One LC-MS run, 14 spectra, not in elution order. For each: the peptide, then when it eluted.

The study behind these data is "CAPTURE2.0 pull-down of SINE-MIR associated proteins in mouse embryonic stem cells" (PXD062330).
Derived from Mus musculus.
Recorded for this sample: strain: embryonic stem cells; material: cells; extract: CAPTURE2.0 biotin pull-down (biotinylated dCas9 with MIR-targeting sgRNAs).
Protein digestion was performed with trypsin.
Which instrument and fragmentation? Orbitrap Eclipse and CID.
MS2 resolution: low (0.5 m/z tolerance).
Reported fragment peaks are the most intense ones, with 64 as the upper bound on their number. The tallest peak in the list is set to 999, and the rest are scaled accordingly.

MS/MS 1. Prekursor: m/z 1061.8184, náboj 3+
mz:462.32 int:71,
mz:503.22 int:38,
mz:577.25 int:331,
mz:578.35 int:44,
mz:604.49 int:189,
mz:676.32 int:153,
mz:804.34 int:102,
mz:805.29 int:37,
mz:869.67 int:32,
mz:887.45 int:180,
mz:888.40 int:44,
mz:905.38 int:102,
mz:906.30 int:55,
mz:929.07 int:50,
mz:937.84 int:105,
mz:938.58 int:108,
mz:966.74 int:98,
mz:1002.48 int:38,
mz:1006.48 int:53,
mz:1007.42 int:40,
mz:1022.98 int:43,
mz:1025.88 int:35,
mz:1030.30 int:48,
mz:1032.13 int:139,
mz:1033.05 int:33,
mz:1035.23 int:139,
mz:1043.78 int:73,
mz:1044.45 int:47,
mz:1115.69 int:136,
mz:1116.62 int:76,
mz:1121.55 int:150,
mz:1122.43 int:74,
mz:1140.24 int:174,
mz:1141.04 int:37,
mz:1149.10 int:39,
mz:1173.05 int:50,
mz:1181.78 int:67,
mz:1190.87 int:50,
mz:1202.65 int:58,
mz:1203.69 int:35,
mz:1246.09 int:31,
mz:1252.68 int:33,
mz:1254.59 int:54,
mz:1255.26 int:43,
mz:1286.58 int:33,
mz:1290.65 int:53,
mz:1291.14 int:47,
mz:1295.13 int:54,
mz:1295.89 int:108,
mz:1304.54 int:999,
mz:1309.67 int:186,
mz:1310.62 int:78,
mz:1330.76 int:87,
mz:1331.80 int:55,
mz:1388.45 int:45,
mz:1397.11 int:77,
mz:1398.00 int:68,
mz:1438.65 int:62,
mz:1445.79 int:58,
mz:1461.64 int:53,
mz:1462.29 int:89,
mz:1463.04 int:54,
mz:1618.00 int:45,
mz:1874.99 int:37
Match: (tmt)-SVSTPSVDLSQDGDQEGMDTTQVDAESR [0.99]
Matched peaks: 1304.54 b23++; 577.25 y5; 604.49 b4; 1309.67 y12; 887.45 b7 or y8-H2O; 1140.24 b20++ or y21-H2O++; 676.32 y6; 1121.55 y10; 1032.13 b18++; 1035.23 y19++; 1115.69 b9; 937.84 b16++; 804.34 y7; 905.38 y8; 966.74 b17++; 1330.76 b11; 1310.62 y12 13C; 1397.11 b25++; 1116.62 b9 13C; 1122.43 y10 13C; 462.32 y4; 1438.65 y13; 1202.65 b10; 1445.79 b12; 1331.80 b11 13C; 906.30 y8 13C; 1254.59 b22++; 1295.13 b23-H2O++; 1461.64 b26++; 1006.48 y9; 1290.65 y24++; 1190.87 b21++; 929.07 b16-H2O++; 1618.00 b14; 578.35 y5 13C; 1022.98 b18-H2O++; 1007.42 y9 13C; 1149.10 y21++; 503.22 b3; 1002.48 b8; 805.29 y7 13C; 1874.99 b16; 1203.69 b10 13C; 1252.68 y11
Elution time: 46.7 minutes

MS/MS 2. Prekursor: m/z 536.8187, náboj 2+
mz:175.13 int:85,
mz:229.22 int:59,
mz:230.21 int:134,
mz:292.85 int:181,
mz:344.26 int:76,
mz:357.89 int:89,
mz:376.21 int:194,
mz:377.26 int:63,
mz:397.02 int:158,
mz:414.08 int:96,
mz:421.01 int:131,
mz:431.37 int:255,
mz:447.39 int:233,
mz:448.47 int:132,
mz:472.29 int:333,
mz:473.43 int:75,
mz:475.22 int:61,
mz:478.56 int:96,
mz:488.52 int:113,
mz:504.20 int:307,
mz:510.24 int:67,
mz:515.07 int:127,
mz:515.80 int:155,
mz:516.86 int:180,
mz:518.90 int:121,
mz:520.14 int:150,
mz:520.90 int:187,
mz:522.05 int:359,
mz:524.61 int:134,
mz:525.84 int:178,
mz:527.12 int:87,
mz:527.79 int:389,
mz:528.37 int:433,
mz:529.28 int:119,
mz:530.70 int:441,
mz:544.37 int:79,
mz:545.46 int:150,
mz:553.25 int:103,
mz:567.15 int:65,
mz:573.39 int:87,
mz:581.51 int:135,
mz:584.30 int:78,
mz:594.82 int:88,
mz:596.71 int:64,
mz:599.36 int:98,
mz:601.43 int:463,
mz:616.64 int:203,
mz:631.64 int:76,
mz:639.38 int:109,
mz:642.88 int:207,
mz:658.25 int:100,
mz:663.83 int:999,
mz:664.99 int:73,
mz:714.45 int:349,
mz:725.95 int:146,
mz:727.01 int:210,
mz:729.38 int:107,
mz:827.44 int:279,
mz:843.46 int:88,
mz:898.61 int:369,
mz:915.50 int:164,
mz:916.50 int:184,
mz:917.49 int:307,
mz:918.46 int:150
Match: (tmt)-NQELLAR [0.95]
Matched peaks: 601.43 y5 or b3; 527.79 precursor-H2O++; 898.61 b6; 714.45 b4; 472.29 y4 or b2; 827.44 b5; 729.38 y6; 573.39 a3; 175.13 y1; 344.26 b1; 229.22 y2-NH3
Elution time: 27.0 minutes

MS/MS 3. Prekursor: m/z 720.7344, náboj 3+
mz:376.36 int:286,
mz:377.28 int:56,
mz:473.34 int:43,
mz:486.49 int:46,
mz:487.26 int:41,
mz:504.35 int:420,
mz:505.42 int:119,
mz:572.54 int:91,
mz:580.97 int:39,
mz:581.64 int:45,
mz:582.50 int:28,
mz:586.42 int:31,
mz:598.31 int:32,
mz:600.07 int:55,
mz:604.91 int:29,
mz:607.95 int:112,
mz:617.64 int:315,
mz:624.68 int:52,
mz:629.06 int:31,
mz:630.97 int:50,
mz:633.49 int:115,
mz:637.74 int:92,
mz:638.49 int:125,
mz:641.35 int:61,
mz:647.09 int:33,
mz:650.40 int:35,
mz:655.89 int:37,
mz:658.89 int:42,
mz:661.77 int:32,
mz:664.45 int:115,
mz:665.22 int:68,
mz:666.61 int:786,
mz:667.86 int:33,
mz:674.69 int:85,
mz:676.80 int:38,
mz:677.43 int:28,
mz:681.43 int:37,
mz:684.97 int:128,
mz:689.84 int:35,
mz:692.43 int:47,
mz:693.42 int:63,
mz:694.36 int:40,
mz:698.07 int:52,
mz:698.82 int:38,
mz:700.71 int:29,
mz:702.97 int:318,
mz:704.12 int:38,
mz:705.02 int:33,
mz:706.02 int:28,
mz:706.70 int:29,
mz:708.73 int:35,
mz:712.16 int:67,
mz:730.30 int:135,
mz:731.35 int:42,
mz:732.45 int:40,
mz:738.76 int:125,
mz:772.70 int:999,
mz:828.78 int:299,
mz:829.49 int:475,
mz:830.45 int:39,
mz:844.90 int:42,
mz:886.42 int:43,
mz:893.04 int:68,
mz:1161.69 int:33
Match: (tmt)-EEWDADSVLGVLLQK(tmt) [0.99]
Matched peaks: 772.70 b12++; 666.61 b10++; 829.49 y5; 504.35 y2; 617.64 y3; 828.78 b13++ or y13-NH3++; 376.36 y1; 730.30 y4; 505.42 y2 13C; 637.74 b9++; 572.54 b8-H2O++; 377.28 y1 13C; 731.35 y4 13C; 830.45 y5 13C; 1161.69 b8
Elution time: 88.4 minutes

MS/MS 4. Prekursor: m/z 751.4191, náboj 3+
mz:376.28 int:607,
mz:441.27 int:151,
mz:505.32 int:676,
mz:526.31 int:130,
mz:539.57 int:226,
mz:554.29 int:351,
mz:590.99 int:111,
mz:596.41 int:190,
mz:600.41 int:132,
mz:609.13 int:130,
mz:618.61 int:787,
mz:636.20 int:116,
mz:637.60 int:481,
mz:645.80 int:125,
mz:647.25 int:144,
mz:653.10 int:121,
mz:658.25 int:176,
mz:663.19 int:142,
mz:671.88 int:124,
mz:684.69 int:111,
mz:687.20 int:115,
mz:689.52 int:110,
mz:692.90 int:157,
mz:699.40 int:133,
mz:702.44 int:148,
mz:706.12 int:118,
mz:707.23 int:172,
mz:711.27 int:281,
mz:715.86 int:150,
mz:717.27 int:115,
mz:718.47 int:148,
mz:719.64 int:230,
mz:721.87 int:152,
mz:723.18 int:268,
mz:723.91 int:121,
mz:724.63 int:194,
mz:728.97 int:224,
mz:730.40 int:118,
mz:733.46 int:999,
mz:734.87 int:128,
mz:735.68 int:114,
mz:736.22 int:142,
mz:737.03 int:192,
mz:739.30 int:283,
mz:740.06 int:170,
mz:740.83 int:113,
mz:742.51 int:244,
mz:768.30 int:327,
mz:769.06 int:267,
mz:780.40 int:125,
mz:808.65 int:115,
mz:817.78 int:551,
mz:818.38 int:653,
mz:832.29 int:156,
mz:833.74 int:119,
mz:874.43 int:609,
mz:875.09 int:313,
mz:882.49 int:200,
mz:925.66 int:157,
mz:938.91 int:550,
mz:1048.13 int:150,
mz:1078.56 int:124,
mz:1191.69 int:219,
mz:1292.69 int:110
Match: (tmt)-EILSDQYLTQDVLEK(tmt) [0.99]
Matched peaks: 733.46 y10++; 618.61 y3; 505.32 y2; 818.38 b12++; 874.43 b13++; 376.28 y1; 938.91 b14++; 768.30 b11++; 711.27 b10++; 1191.69 b8; 596.41 b8++; 647.25 b9++; 699.40 y4-H2O; 600.41 y3-H2O; 1078.56 b7; 1292.69 b9
Elution time: 74.0 minutes

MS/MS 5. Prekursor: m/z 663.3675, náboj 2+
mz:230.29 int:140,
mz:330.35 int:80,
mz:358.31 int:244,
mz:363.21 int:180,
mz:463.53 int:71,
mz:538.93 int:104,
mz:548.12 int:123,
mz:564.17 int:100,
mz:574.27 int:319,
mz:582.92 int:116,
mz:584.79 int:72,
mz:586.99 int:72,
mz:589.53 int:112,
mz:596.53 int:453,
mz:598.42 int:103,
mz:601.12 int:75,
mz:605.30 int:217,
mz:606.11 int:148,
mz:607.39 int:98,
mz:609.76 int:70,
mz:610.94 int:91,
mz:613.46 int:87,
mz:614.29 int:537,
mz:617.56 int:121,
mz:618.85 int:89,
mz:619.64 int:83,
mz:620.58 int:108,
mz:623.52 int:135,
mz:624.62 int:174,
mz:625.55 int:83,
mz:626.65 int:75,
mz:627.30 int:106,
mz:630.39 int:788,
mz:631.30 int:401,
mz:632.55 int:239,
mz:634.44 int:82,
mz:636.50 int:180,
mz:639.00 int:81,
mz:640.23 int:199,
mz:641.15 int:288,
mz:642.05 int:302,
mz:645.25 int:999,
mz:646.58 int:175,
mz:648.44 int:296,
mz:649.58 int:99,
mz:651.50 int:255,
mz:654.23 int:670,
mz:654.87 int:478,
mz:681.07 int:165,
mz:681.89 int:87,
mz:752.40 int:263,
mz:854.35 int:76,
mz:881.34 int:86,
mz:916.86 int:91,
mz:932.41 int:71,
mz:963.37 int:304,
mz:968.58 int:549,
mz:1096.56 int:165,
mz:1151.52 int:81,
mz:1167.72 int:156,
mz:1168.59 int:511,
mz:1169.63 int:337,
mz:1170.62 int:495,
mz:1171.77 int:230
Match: (tmt)-QSETSTSK(tmt) [0.99]
Matched peaks: 654.23 precursor-H2O++; 968.58 y7; 574.27 b3; 752.40 y5; 651.50 y4; 358.31 b1; 564.17 y3; 881.34 y6; 634.44 y4-NH3; 330.35 a1; 932.41 b7-H2O; 463.53 y2
Elution time: 13.9 minutes

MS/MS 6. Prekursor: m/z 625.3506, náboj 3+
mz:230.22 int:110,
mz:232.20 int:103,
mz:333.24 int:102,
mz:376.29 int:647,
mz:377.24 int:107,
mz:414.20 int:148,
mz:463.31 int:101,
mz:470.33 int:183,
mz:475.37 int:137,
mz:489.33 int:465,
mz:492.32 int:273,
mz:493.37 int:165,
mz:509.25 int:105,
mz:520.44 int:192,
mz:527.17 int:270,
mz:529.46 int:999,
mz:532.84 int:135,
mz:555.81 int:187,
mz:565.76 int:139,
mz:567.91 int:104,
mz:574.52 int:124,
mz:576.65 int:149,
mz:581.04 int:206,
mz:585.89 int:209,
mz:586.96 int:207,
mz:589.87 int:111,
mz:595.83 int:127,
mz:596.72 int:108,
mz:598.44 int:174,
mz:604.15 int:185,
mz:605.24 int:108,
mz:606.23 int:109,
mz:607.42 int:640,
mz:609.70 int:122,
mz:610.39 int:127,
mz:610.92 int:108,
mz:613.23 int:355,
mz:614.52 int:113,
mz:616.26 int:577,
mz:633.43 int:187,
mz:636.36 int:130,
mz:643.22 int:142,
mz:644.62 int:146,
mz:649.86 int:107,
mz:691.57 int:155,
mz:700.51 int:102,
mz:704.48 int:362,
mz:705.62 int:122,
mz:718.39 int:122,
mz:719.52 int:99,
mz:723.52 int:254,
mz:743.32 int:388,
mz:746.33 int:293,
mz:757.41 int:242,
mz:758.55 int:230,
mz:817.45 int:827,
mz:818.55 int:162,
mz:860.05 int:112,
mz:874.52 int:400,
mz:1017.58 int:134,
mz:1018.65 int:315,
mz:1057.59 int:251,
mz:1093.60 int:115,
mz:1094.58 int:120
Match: (tmt)-FTPEIPTLLYHGTR [0.98]
Matched peaks: 529.46 y9++; 817.45 b5; 616.26 y5-NH3; 704.48 b4; 746.33 y6; 1057.59 y9; 585.89 y10++; 633.43 y5; 470.33 y4; 818.55 b5 13C; 705.62 b4 13C; 333.24 y3
Elution time: 71.1 minutes

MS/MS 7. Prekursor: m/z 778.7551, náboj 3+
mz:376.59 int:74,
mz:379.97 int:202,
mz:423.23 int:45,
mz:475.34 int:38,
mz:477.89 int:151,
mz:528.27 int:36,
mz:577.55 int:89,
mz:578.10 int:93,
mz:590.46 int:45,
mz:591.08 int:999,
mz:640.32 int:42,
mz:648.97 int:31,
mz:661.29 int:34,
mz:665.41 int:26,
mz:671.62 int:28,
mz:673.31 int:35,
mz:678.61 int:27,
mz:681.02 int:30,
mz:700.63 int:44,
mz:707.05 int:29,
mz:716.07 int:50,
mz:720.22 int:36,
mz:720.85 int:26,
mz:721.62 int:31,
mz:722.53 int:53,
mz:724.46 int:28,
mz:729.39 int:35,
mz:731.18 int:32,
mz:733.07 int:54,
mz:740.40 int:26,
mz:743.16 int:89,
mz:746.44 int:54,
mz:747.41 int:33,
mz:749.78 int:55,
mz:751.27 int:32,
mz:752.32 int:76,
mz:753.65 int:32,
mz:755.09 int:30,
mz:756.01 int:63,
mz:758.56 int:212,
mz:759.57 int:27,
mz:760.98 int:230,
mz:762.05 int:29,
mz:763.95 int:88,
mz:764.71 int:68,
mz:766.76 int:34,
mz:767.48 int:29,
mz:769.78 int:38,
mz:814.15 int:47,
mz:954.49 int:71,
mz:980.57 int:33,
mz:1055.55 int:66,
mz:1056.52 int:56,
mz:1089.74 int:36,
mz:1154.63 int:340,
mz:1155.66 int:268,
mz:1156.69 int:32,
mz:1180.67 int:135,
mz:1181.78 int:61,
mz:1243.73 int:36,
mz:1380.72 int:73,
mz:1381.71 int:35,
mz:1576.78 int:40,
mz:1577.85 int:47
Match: (tmt)-WTYDPYVPEPVPWVK(tmt) [0.99]
Matched peaks: 591.08 y8++; 1154.63 b7; 1155.66 b7 13C; 758.56 y4; 379.97 y4++; 477.89 y6++; 1180.67 y8; 578.10 b7++; 1380.72 b9; 1055.55 b6; 1181.78 y8 13C; 1056.52 b6 13C; 1577.85 b11 13C; 1576.78 b11; 475.34 y2; 1381.71 b9 13C; 767.48 a4; 759.57 y4 13C
Elution time: 82.9 minutes

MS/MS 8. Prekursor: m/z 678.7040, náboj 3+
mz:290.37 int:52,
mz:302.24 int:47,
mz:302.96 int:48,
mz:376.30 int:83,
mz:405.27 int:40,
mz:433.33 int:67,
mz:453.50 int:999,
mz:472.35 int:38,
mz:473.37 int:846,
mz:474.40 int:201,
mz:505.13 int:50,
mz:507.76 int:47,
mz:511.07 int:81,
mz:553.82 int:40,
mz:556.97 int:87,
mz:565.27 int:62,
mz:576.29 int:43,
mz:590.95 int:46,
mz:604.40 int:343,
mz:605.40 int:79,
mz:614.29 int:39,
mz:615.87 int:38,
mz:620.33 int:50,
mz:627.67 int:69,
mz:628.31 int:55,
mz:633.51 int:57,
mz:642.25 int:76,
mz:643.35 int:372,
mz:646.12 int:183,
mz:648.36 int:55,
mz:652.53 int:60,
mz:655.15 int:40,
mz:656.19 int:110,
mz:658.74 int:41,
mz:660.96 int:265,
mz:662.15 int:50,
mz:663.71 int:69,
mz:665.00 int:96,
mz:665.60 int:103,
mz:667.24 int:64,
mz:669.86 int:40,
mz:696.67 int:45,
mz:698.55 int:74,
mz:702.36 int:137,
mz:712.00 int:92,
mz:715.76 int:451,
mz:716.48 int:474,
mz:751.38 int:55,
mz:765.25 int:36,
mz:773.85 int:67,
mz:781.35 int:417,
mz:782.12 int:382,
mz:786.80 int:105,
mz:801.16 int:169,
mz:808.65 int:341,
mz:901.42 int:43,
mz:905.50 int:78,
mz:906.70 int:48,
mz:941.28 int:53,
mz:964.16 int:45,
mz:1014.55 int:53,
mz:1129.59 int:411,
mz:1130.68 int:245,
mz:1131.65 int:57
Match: (tmt)-LLESNDLDPGFMPK(tmt) [0.99]
Matched peaks: 453.50 y6++; 473.37 y2; 715.76 b11++; 781.35 b12++; 1129.59 b8; 604.40 y3; 808.65 y5; 1130.68 b8 13C; 474.40 y2 13C; 376.30 y1; 511.07 y7++; 605.40 y3 13C; 905.50 y6; 751.38 y4; 1014.55 b7; 906.70 y6 13C; 901.42 b6
Elution time: 73.8 minutes

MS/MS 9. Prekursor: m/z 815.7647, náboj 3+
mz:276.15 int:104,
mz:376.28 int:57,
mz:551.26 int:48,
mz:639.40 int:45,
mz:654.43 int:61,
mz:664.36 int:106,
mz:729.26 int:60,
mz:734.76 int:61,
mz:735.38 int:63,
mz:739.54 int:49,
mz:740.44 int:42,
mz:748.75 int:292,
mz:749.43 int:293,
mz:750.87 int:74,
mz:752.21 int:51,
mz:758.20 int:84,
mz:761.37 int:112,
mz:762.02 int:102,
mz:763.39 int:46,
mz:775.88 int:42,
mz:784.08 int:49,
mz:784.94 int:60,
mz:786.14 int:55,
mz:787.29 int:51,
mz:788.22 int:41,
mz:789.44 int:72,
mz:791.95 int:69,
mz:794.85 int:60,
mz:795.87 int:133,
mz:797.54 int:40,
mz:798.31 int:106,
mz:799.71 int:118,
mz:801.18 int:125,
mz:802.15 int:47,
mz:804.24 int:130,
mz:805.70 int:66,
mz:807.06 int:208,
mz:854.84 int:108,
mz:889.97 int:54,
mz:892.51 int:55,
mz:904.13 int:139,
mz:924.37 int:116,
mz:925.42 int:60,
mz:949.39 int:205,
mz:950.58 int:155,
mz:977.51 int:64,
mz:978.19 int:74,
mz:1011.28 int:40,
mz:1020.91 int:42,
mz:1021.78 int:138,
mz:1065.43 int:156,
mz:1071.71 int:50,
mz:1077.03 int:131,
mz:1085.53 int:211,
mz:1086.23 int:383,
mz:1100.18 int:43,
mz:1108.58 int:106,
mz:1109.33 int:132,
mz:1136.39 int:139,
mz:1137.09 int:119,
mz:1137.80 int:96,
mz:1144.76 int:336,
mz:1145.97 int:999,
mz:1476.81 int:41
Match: (tmt)-SSFIMESQK(tmt)PNVFSETR [0.99]
Matched peaks: 748.75 b9++; 1085.53 b15++; 949.39 y8; 1065.43 y16++; 950.58 y8 13C; 904.13 b12++; 1136.39 b16++; 1021.78 y15++; 1077.03 b15-NH3++ or b15-H2O++; 924.37 b6; 761.37 y11++; 854.84 b11++; 664.36 b4; 276.15 y2; 977.51 b13++; 925.42 b6 13C; 376.28 a2; 551.26 b3; 639.40 y5; 1020.91 b14++; 797.54 b10++; 1011.28 b7
Elution time: 59.1 minutes

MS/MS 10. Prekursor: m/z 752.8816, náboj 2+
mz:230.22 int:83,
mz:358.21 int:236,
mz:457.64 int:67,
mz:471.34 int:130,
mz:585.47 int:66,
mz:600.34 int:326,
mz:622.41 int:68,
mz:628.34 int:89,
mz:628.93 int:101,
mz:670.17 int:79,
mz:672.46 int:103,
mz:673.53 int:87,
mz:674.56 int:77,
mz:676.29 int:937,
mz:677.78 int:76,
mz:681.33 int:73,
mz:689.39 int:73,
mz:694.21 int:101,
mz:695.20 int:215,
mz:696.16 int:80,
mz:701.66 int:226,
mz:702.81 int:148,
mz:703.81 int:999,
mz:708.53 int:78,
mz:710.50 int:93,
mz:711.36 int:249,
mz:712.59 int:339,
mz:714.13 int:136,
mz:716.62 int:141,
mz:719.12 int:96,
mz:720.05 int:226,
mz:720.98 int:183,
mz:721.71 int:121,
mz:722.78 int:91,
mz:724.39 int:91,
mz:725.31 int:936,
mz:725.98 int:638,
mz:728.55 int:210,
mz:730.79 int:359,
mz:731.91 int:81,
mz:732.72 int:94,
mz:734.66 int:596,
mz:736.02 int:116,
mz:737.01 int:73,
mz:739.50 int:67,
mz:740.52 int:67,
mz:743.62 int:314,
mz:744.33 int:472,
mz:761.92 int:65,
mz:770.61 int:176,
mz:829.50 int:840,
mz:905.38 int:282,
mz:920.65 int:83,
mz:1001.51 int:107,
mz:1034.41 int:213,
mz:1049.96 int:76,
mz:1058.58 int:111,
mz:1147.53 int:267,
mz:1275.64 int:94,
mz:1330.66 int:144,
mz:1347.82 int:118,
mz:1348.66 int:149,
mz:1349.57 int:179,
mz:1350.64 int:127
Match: (tmt)-QLEGGDTQGTNR [0.99]
Matched peaks: 676.29 y6; 829.50 b6; 744.33 precursor-H2O++; 600.34 b3; 905.38 y9; 1147.53 y11; 358.21 b1; 1034.41 y10; 1330.66 b11; 471.34 b2; 1058.58 b8
Elution time: 16.0 minutes

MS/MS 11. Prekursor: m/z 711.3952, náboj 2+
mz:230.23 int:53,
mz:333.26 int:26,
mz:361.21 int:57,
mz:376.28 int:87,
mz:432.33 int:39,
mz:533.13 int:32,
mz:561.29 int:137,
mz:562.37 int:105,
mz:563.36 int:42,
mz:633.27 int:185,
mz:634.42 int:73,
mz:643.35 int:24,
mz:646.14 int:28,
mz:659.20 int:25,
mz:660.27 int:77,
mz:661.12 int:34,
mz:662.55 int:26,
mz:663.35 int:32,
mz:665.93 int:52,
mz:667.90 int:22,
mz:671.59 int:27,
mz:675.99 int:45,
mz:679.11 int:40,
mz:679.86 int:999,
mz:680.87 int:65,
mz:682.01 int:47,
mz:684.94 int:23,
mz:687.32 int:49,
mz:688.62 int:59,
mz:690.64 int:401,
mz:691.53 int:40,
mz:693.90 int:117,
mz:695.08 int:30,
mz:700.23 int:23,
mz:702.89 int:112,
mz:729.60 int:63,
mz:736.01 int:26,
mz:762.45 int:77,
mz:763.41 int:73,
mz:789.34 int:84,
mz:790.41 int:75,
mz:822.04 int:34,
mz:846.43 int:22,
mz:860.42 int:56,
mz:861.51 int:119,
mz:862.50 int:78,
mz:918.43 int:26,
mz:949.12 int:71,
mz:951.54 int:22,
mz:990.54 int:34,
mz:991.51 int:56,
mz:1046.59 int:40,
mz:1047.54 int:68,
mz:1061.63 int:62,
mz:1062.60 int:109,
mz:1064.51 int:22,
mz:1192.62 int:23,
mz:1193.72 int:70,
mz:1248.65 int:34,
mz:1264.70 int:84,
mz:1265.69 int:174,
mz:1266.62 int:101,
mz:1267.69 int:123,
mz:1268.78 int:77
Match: (tmt)-MAEVEAWK(tmt) [0.99]
Matched peaks: 633.27 y3; 561.29 b3; 861.51 y5; 562.37 y2; 376.28 y1; 789.34 b5; 862.50 y5 13C; 762.45 y4; 660.27 b4; 634.42 y3 13C; 1061.63 y7; 361.21 b1; 860.42 b6; 563.36 y2 13C; 1046.59 b7; 432.33 b2; 661.12 b4 13C; 990.54 y6; 333.26 a1
Elution time: 56.7 minutes

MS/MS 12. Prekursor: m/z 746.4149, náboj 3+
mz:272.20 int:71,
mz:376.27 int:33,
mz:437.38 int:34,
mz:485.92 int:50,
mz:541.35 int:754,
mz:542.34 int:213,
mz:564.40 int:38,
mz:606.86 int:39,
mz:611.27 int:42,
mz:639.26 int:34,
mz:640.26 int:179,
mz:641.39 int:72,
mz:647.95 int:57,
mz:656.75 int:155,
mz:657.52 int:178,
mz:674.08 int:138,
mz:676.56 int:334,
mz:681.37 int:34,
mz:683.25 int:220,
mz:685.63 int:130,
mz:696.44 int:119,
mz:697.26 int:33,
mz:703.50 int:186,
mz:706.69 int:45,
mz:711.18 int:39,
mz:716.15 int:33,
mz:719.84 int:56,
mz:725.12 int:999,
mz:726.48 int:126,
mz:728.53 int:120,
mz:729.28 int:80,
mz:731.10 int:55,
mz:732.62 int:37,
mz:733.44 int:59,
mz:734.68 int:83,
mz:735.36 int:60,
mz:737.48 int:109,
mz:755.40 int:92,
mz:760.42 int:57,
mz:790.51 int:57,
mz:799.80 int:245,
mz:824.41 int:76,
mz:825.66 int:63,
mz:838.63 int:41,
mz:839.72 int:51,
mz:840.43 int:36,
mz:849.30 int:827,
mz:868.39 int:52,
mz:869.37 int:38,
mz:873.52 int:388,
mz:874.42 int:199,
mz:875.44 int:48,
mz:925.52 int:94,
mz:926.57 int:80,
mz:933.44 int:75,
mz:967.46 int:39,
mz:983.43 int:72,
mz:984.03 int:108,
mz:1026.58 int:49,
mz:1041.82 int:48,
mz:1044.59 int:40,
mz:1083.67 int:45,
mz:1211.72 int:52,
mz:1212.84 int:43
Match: (tmt)-LDSSQLPLQTGLDVPATPR [0.99]
Matched peaks: 849.30 b14++; 541.35 y5; 873.52 b6; 676.56 b11-H2O++; 799.80 b13++; 683.25 y13++; 542.34 y5 13C; 874.42 b6 13C; 640.26 y6; 656.75 b10++; 674.08 y13-H2O++; 685.63 b11++; 737.48 y7-H2O; 984.03 b17++; 925.52 y9; 755.40 y7; 641.39 y6 13C; 272.20 y2; 760.42 b5; 1211.72 b9; 1026.58 y10; 1083.67 b8; 1212.84 b9 13C
Elution time: 65.5 minutes

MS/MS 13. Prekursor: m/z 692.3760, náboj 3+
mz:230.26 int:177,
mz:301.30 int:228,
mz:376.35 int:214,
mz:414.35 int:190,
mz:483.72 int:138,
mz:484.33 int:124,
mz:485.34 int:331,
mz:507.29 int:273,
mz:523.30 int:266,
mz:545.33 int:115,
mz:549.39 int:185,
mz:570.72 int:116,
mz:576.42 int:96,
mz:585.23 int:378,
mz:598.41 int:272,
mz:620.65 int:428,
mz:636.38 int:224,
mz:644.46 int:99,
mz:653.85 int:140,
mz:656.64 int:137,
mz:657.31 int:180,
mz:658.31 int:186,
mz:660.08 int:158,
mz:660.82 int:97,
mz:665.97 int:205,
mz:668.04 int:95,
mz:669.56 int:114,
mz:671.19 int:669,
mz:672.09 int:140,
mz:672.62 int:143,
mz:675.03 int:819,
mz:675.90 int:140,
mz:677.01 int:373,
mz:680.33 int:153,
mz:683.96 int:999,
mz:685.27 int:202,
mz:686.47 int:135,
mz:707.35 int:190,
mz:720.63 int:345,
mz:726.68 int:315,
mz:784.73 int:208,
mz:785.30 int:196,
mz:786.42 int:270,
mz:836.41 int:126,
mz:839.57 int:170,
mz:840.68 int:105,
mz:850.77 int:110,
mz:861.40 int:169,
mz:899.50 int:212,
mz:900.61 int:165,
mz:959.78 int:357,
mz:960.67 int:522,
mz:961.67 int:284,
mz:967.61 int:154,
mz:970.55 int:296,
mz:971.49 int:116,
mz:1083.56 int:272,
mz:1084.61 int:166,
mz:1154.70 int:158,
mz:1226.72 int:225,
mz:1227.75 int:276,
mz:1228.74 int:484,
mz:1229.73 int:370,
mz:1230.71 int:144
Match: (tmt)-SK(tmt)YEMAAEAEMK(tmt) [0.99]
Matched peaks: 620.65 b7++; 585.23 b6++; 720.63 b9++; 507.29 y2; 636.38 y3; 376.35 y1; 685.27 b8++; 785.30 b10++; 707.35 y4; 549.39 b5++; 483.72 b4++; 836.41 y5; 850.77 b11++
Elution time: 45.8 minutes

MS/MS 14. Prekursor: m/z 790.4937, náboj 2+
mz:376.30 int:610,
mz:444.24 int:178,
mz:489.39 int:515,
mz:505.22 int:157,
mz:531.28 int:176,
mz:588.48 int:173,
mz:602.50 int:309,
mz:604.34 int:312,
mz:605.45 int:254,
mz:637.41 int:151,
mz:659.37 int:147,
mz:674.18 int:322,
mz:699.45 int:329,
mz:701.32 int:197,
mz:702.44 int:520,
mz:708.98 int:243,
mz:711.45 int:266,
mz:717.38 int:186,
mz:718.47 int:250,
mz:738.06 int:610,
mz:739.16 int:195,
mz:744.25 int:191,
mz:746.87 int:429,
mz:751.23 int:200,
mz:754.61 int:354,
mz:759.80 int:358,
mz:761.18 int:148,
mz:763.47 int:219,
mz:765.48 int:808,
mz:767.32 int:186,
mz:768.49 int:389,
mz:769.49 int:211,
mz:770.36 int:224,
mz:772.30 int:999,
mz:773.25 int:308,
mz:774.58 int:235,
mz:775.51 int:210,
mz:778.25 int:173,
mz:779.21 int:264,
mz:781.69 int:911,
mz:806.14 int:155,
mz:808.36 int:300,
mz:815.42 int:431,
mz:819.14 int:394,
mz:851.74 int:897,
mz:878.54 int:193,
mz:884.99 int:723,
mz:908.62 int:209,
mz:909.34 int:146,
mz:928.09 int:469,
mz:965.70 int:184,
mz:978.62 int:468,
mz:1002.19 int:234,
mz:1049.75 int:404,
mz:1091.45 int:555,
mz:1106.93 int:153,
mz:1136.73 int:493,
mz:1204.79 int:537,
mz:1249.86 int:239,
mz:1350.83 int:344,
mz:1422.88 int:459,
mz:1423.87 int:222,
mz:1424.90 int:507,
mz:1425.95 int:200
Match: (tmt)-TLSGNIYILK(tmt) [0.99]
Matched peaks: 781.69 precursor-H2O++; 765.48 y4; 376.30 y1; 1204.79 b9; 702.44 b5; 489.39 y2; 1136.73 y8; 978.62 b7; 815.42 b6; 1049.75 y7; 602.50 y3; 1249.86 y9; 878.54 y5; 444.24 b2; 531.28 b3; 588.48 b4
Elution time: 66.2 minutes